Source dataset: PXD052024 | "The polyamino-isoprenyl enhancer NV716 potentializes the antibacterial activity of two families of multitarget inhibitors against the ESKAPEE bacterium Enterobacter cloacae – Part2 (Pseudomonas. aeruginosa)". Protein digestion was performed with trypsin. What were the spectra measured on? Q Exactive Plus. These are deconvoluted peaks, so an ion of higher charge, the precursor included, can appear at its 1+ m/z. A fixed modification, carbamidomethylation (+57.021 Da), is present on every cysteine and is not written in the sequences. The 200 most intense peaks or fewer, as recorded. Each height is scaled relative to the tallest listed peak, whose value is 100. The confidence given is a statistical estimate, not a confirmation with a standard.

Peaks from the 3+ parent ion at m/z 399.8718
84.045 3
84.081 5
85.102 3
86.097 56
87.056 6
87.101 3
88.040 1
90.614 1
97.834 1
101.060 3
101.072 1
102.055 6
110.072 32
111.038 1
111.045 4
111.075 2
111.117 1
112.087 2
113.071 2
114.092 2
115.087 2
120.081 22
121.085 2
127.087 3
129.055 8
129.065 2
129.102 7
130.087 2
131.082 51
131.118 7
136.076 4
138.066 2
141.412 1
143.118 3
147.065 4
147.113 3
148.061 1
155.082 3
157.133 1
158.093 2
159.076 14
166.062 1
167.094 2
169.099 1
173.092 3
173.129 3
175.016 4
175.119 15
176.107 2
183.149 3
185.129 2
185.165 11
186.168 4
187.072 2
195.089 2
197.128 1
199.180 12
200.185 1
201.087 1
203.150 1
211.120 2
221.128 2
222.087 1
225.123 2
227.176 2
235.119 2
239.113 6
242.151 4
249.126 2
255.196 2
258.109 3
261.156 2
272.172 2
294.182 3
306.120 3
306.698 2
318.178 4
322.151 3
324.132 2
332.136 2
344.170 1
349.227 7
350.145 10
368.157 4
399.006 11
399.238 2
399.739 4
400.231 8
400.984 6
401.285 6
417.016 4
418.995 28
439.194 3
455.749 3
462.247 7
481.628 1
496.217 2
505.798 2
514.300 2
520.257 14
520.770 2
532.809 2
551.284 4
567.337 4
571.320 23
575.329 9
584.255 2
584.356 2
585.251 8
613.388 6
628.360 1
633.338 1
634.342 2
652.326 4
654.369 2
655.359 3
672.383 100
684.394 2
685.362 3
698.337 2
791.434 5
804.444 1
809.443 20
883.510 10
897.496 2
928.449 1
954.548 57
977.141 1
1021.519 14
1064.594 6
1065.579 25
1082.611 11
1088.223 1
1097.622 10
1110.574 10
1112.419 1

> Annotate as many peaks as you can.
y1 +R 175.119, y3 +TW 462.247, y4 +L 575.329, y5 +P 672.383, y6 +H 809.443, y7++ +T 455.749, y9 +AE 1110.574, b2 +SA 159.076, y1-NH3 158.093, y2-NH3 344.170, y5-H2O 654.369, y5-NH3 655.359, y6-H2O 791.434, y8-H2O 1021.519, a2 131.082, internal-AE-CO 173.092, internal-AE 201.087, internal-TH-CO 211.120, internal-HP 235.119, internal-TH 239.113, internal-ETH-H2O 350.145, internal-ETH 368.157, internal-AETH 439.194, imm E-H2O 84.045, imm L/I 86.097, imm E 102.055, imm H 110.072, imm R-NH3 112.087, imm L/I isotope 87.101, imm H isotope 111.075

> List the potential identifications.
SAETHPLTWR
Probability correct: 0.99

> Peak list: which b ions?
b2.

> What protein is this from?
NADH-quinone oxidoreductase subunit F (nuoF, Q9I0J7), residues 15 to 24.